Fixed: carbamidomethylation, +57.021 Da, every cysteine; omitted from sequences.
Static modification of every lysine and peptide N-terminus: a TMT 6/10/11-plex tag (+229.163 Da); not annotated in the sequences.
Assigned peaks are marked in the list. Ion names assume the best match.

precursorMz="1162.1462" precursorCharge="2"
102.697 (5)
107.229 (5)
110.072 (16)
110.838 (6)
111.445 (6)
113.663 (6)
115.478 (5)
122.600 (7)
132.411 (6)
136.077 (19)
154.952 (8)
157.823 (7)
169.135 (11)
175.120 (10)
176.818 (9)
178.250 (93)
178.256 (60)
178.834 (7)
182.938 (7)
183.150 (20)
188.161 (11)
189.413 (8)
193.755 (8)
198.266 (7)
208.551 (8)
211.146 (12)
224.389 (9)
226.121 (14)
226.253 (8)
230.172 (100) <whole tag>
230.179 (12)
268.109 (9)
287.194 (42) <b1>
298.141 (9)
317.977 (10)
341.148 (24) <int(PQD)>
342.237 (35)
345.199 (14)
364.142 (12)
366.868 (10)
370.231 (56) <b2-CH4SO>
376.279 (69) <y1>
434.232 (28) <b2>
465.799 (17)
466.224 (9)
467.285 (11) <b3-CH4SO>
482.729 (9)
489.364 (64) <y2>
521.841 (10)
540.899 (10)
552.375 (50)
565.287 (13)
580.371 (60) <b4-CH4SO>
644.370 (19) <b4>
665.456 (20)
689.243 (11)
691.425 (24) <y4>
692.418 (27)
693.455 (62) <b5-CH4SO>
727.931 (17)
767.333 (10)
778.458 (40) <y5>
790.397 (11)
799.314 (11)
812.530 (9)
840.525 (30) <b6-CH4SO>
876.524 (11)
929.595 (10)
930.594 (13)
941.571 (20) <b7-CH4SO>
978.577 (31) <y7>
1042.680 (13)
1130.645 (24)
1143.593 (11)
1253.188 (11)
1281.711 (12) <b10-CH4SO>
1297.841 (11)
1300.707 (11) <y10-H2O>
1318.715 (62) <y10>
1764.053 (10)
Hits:
1) GM[+15.9949]PIIFTPQDSISSDLK - 0.50
2) GM[+15.9949]PILFTPQDSISSDLK - 0.50
Measured neutral mass: 2322.278 Da

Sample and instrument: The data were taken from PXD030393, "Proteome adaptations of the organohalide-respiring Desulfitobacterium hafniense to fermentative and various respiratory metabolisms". Source organism: Desulfitobacterium hafniense DCB-2. Experimental condition: strain: DCB-2; material: cells; extract: OFF-Gel peptide fraction; fraction: 01. Protease used: trypsin. Recorded with HCD fragmentation (instrument: Orbitrap Fusion Lumos).